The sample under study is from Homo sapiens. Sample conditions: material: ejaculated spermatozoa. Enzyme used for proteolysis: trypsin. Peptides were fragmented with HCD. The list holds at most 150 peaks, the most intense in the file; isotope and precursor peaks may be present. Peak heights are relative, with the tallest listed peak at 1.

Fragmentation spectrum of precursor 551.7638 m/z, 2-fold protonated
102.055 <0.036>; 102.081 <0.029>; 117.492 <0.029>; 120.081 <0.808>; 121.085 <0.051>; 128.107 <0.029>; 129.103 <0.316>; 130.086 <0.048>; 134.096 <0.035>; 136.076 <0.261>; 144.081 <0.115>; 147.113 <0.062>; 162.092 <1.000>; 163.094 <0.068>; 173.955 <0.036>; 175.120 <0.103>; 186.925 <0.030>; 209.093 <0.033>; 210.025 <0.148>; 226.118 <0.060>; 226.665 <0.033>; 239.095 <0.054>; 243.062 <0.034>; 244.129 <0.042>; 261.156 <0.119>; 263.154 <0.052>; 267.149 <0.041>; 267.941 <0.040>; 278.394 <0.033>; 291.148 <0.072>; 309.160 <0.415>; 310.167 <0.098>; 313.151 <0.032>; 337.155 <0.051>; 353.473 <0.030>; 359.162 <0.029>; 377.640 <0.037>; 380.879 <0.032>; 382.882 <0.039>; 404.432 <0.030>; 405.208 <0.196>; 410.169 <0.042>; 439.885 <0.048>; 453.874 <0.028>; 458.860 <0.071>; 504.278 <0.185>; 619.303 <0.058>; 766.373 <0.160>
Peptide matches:
1. (+42.01)-FFFDVGSNK | almost certain
Residues whose order the peaks leave open: F1-F2, G6-S7
Peaks accounted for: 120.081 imm(F), 121.085 imm(F) iso1, 129.103 y1-H2O, 130.086 y1-NH3, 147.113 y1, 162.092 a1, 163.094 a1 iso1, 244.129 y2-NH3, 261.156 y2, 309.160 a2, 337.155 b2, 405.208 y4, 410.169 int(FFD), 504.278 y5, 619.303 y6, 766.373 y7